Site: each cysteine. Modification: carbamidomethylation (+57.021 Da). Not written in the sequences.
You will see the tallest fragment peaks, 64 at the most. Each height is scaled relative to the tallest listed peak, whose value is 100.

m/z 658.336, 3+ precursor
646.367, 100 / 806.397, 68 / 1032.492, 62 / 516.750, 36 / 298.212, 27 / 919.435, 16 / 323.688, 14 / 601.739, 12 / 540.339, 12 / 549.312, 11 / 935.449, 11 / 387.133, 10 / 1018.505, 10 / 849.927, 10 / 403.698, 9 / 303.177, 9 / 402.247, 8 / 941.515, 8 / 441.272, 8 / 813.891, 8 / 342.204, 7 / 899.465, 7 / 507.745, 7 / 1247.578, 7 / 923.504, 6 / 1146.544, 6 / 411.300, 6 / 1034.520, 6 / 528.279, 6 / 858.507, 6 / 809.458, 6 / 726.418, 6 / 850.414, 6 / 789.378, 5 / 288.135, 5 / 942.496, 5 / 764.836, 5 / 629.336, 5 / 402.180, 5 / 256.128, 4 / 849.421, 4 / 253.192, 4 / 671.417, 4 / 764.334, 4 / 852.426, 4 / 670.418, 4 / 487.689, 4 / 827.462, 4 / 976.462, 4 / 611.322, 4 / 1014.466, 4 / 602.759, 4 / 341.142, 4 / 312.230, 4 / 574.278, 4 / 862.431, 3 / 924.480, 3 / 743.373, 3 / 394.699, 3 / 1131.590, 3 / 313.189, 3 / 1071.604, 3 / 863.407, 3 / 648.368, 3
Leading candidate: VVVLEWTNPECPFVQR, probability 0.99
Mods: only the fixed ones
Formula: C90H137N23O25S
Calculated mass: 1971.9877 Da
Protein: Thioredoxin domain-containing protein (MXAN_0290, Q1DFK3)
Taxon: Myxococcus xanthus
Observed mass: 1971.986 Da
Assigned peaks:
646.367, 100 [y5] / 806.397, 68 [y6] / 1032.492, 62 [y8] / 516.750, 36 [y8²⁺] / 298.212, 27 [b3] / 919.435, 16 [n/a] / 323.688, 14 [y5²⁺] / 601.739, 12 [n/a] / 540.339, 12 [b5] / 549.312, 11 [y4] / 935.449, 11 [y7] / 387.133, 10 [int. PEC] / 1018.505, 10 [n/a] / 849.927, 10 [n/a] / 403.698, 9 [y6²⁺] / 303.177, 9 [y2] / 402.247, 8 [y3] / 941.515, 8 [b8] / 441.272, 8 [int. VVLE] / 813.891, 8 [n/a] / 342.204, 7 [int. VLE] / 899.465, 7 [n/a] / 507.745, 7 [y8-H2O²⁺] / 1247.578, 7 [y10] / 923.504, 6 [b8-H2O] / 1146.544, 6 [y9] / 411.300, 6 [b4] / 1034.520, 6 [n/a] / 528.279, 6 [int. VLEW] / 858.507, 6 [n/a] / 809.458, 6 [b7-H2O] / 726.418, 6 [b6] / 850.414, 6 [n/a] / 789.378, 5 [y6-NH3] / 288.135, 5 [int. WT] / 942.496, 5 [n/a] / 764.836, 5 [n/a] / 629.336, 5 [y5-NH3] / 402.180, 5 [int. WTN] / 256.128, 4 [n/a] / 849.421, 4 [n/a] / 253.192, 4 [n/a] / 671.417, 4 [n/a] / 764.334, 4 [n/a] / 852.426, 4 [n/a] / 670.418, 4 [n/a] / 487.689, 4 [n/a] / 827.462, 4 [b7] / 976.462, 4 [n/a] / 611.322, 4 [n/a] / 1014.466, 4 [n/a] / 602.759, 4 [n/a] / 341.142, 4 [n/a] / 312.230, 4 [int. VVL] / 574.278, 4 [n/a] / 862.431, 3 [n/a] / 924.480, 3 [b8-NH3] / 743.373, 3 [n/a] / 394.699, 3 [n/a] / 1131.590, 3 [n/a] / 313.189, 3 [n/a] / 1071.604, 3 [n/a] / 863.407, 3 [n/a] / 648.368, 3 [n/a]

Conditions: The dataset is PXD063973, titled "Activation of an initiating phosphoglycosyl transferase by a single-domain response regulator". The sample analysed here came from Myxococcus xanthus DK 1622. The sample: strain: DK1622 background; material: cells. The digest was prepared with trypsin. Acquisition: HCD on Orbitrap Exploris 480.